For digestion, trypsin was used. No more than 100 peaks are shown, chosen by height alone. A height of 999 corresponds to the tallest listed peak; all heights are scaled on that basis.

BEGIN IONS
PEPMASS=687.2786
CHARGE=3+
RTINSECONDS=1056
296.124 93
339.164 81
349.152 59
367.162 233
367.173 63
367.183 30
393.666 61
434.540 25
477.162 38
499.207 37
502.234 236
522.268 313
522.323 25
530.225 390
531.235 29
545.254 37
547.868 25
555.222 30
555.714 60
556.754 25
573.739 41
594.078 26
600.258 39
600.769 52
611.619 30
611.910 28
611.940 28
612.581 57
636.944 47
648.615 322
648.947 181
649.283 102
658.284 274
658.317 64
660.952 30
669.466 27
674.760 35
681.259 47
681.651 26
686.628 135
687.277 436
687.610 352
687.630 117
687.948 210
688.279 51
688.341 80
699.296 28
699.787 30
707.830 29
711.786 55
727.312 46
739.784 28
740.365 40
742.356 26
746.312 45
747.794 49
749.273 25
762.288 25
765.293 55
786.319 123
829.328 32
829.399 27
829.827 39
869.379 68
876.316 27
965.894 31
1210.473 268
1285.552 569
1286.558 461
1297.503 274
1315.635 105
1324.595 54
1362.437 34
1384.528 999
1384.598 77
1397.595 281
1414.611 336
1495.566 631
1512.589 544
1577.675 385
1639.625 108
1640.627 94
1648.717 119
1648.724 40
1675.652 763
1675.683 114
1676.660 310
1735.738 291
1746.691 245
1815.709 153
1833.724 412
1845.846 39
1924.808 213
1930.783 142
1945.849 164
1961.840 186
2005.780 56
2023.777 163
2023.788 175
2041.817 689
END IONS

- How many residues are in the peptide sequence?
  It has 17 residues.

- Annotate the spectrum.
  y4 (522.268), y6 (786.319), y6²⁺ (393.666), y7²⁺ (477.162), y8²⁺ (555.222), y9 (1210.473), y10 (1297.503), y11 (1384.528), y12 (1512.589), y13 (1675.652), y14 (1746.691), y15 (1833.724), y15³⁺ (611.910), y16 (1930.783), y16²⁺ (965.894), y9-H3PO4²⁺ (556.754), y10-H3PO4²⁺ (600.258), y12-H3PO4 (1414.611), y12-NH3 (1495.566), y12-H2O²⁺ (747.794), y13-H3PO4 (1577.675), y13-H2O²⁺ (829.328), y13-NH3²⁺ (829.827), y14-H3PO4 (1648.717), y15-H3PO4 (1735.738), y15-H2O (1815.709), b3-H2O (296.124), b4-H2O (367.162), b5-H2O (530.225), b6-H2O (658.284), b7-NH3 (746.312), b10-H2O²⁺ (545.254), prec³⁺ (687.277), prec³⁺+i (687.610), prec³⁺+2i (687.948), prec³⁺+3i (688.279), y13+i (1676.660)

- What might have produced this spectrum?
  EPSAYQSSTRS[Phospho]PS[Phospho]PYSR
Assignment confidence: 0.95